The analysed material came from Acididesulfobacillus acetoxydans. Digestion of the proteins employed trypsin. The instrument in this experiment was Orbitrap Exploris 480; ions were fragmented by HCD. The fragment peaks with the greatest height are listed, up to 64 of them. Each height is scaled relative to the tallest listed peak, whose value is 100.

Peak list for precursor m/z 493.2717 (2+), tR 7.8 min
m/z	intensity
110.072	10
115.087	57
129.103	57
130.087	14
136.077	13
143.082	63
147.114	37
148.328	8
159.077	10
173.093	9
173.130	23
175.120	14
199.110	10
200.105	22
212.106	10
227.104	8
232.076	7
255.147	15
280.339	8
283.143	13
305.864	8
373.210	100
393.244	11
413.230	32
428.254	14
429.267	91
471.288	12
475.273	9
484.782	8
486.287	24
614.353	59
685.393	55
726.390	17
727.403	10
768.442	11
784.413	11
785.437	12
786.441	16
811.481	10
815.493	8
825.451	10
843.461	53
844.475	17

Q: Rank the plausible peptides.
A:
* AAGTAGALPEK (secure)

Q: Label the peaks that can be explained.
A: y1 at 147.11, y3 at 373.21, y6 at 614.35, y7 at 685.39, y8 at 786.44, y9 at 843.46, b2 at 143.08, b3 at 200.11, y1-H2O at 129.10, y1-NH3 at 130.09, y9-H2O at 825.45, y9-H2O(2+) at 413.23, b4-H2O at 283.14, a2 at 115.09, internal GT at 159.08, internal TA at 173.09, internal PE-CO at 199.11, internal PE at 227.10

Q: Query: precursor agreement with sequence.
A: Theoretical m/z 493.2693; mass error +4.9 ppm.

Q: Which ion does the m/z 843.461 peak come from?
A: m/z 843.461, ion y9, the last 9 residues (GTAGALPEK), charge 1+.

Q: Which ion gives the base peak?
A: The peak at m/z 373.210 is the ion y3, which here means the last 3 residues (PEK), charge 1+.